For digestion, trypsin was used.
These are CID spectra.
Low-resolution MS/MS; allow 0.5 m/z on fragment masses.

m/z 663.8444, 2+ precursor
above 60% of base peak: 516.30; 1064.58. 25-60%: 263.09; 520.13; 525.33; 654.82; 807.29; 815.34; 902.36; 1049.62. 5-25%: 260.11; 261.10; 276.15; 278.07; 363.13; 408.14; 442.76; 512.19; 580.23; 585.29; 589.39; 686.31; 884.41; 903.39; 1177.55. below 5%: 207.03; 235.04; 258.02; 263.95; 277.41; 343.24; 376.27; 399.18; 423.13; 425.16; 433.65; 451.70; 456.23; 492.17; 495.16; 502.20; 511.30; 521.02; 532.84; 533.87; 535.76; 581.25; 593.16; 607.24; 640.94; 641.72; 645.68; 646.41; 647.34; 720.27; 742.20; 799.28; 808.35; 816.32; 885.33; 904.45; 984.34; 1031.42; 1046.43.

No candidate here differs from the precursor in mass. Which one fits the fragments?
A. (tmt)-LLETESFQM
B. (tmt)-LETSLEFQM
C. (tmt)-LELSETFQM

Candidate A.

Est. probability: 0.99
Peak labels:
278.07 → y2
425.16 → y3
512.19 → y4
742.20 → y6
984.34 → y8
343.24 → b1
456.23 → b2
585.29 → b3
686.31 → b4
815.34 → b5
902.36 → b6
1049.62 → b7
1177.55 → b8
260.11 → y2-H2O
408.14 → y3-NH3
495.16 → y4-NH3
884.41 → b6-H2O
1031.42 → b7-H2O
654.82 → prec-H2O²⁺
816.32 → b5 13C
885.33 → b6-H2O 13C
903.39 → b6 13C